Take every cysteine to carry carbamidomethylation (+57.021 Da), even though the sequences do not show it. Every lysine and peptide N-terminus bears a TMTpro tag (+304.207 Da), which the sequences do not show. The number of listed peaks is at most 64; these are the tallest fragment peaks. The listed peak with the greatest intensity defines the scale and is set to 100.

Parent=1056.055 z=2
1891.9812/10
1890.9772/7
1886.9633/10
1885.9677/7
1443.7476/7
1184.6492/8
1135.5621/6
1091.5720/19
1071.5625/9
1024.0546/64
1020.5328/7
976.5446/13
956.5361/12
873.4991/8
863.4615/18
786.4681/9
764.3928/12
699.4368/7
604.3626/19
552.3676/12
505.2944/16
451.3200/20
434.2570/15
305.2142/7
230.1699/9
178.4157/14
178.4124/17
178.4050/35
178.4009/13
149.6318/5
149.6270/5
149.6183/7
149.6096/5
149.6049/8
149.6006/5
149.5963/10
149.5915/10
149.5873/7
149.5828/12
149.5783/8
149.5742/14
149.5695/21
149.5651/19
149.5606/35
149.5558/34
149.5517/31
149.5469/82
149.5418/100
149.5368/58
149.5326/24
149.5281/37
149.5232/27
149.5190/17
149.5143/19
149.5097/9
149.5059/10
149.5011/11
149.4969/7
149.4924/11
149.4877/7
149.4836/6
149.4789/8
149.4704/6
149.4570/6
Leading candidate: EAVCVIDM(ox)SSFTK
Chance of being right: 99%
Modifications: oxidation on M8
Formula: C79[13C]14H153N17[15N]4O29S2
Calculated monoisotopic mass: 2110.0936 Da
Intensity explained: 26%
Cleavages seen: 12 of 12
Protein: Pyruvate dehydrogenase phosphatase regulatory subunit, mitochondrial (PDPR, Q8NCN5)
Residues: 519-531
Stretches of unproven order: none
Peak labels: intact tag at 305.2142; b1 at 434.2570; y1 at 451.3200; b2 at 505.2944; y2 at 552.3676; b3 at 604.3626; y3 at 699.4368; b4 at 764.3928; y4 at 786.4681; b5 at 863.4615; y5 at 873.4991; y6-CH4SO at 956.5361; b6 at 976.5446; y6 at 1020.5328; p-CH4SO^2 at 1024.0546; y7-CH4SO at 1071.5625; b7 at 1091.5720; y7 at 1135.5621; y8-CH4SO at 1184.6492; y10-CH4SO at 1443.7476

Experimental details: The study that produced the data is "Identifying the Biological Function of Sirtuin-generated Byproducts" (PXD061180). Species sampled: Homo sapiens. Sample details: strain: HCT116; material: cell lysate; extract: soluble fraction after 48-58 °C heat gradient; multiplexed treatments: water control, O-acetyl-ADP-ribose, ADP-ribose, nicotinamide, NAD, AMP (1 mM each). The protein sample was treated with trypsin for digestion. The fragmentation method was HCD, and the measurements were made on Orbitrap Fusion Lumos.